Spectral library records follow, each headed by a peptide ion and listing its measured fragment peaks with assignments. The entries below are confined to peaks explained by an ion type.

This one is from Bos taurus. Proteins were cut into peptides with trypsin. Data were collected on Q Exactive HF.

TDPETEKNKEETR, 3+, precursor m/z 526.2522
  175.118	15.10 = y1
  189.087	33.54 = a2
  199.108	5.60 = int. PE-CO
  217.082	30.49 = b2
  227.102	7.56 = int. PE
  276.166	12.92 = y2
  405.209	5.69 = y3
  454.228	100.00 = y11 3+
  534.252	7.35 = y4
  567.788	25.68 = y9 2+
  623.303	6.36 = y10-H2O 2+
  623.805	6.71 = y10-NH3 2+
  632.305	29.49 = y10 2+
  671.830	6.53 = y11-H2O 2+
  680.837	76.56 = y11 2+
  776.383	7.57 = y6
Confidence: high, 99%